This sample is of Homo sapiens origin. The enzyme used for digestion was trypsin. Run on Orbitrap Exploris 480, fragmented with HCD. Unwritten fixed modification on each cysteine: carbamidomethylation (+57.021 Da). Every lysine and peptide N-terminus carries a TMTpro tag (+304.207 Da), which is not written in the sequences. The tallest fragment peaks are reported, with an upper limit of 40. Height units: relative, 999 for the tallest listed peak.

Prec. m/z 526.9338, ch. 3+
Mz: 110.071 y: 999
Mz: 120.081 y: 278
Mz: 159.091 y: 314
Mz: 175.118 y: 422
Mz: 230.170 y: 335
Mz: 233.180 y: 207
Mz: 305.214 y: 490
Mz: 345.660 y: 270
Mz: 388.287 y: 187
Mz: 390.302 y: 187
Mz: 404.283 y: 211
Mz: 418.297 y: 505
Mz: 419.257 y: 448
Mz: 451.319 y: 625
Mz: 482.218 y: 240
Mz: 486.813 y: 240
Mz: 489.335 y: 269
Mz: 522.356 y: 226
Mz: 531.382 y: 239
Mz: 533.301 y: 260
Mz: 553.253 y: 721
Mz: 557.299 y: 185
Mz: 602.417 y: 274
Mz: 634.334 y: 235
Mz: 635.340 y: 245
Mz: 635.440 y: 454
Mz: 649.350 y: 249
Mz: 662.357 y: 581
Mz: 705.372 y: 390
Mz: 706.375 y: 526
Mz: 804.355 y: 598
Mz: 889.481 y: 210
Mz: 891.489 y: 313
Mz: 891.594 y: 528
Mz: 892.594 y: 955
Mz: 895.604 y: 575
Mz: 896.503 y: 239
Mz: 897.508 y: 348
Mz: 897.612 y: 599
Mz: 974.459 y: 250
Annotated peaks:
* 110.071 = Imm-H
* 120.081 = Imm-F
* 159.091 = Imm-W
* 175.118 = y(1)
* 305.214 = intact tag
* 345.660 = y(5)^2
* 419.257 = b(1)
* 482.218 = y(3)
* 553.253 = y(4)
* 662.357 = b(3)
* 804.355 = y(7)
* 889.481 = b(6)
* 974.459 = y(9)
Assignment: NWGLGGHAFCR, probability 99%
PTMs: only the fixed ones
Mass error: -3.2 ppm
Bond coverage: 8 of 10
Protein: Coagulation factor XII (F12, P00748)
Location: 257-267